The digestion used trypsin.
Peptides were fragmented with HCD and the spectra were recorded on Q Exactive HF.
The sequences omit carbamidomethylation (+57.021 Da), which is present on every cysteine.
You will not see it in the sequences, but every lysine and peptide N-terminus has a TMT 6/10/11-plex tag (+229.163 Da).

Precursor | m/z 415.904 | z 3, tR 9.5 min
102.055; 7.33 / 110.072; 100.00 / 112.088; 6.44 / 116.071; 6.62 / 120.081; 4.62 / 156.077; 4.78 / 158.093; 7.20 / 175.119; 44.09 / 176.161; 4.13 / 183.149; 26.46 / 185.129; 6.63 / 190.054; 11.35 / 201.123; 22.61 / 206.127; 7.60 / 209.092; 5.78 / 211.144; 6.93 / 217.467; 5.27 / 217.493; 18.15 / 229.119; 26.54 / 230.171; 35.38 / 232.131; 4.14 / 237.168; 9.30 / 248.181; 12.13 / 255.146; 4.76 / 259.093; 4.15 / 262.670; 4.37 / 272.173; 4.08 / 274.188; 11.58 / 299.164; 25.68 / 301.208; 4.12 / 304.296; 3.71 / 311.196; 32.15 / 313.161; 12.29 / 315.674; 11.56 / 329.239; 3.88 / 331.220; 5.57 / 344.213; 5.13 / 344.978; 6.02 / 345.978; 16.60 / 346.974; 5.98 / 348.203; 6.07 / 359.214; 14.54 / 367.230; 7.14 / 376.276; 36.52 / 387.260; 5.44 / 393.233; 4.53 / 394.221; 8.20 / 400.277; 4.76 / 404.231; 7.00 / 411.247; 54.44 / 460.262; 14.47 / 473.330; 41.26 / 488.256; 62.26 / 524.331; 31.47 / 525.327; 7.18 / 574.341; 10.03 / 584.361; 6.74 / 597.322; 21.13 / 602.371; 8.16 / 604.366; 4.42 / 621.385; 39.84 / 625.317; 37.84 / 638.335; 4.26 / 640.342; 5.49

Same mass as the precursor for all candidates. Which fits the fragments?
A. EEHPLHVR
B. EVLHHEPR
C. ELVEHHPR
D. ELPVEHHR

A.

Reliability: 99%
Peak annotations: 102.055: Imm-E | 110.072: Imm-H | 112.088: Imm-R-NH3 | 158.093: y1-NH3 | 175.119: y1 | 183.149: int. PL-CO | 206.127: y3^2 | 211.144: int. PL | 230.171: tag ion | 262.670: y4^2 | 274.188: y2 | 311.196: y5^2 | 313.161: b3^2 | 331.220: a1 | 348.203: int. HPL | 359.214: b1 | 393.233: y3-H2O | 394.221: y3-NH3 | 411.247: y3 | 460.262: a2 | 488.256: b2 | 524.331: y4 | 597.322: a3 | 621.385: y5 | 625.317: b3